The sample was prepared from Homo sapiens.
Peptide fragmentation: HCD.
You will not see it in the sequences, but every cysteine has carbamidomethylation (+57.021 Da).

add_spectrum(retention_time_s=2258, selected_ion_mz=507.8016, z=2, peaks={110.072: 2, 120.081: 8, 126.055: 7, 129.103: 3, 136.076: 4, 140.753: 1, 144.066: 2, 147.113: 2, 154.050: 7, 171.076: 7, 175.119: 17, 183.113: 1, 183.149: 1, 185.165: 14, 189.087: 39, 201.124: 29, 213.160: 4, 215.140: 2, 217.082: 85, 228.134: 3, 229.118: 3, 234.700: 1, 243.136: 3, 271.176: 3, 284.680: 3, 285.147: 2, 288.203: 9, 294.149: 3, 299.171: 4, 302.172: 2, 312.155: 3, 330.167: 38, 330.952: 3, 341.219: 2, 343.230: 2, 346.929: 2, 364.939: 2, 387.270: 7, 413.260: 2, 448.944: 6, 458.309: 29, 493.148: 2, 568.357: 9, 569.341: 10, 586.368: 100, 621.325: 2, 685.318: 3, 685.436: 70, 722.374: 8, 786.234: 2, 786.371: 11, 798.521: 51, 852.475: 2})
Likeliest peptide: SELVQAVLR (99%)
Modified residues: none
Formula: C44H79N13O14
Calculated monoisotopic mass: 1013.5869 Da
Precursor error: +1.7 ppm
Matched intensity: 78%
Bond coverage: 7 of 8
Assigned peaks: y(1) +R = 175.119; y(2) +L = 288.203; y(3) +V = 387.270; y(4) +A = 458.309; y(5) +Q = 586.368; y(6) +V = 685.436; y(7) +L = 798.521; b(2) +SE = 217.082; b(3) +L = 330.167; y(2)-NH3 = 271.176; y(5)-NH3 = 569.341; b(3)-H2O = 312.155; a(2) = 189.087; a(3) = 302.172; internal LV-CO = 185.165; internal LV = 213.160; internal EL-CO = 215.140; internal VQ = 228.134; internal EL = 243.136; internal VQA = 299.171; internal LVQ = 341.219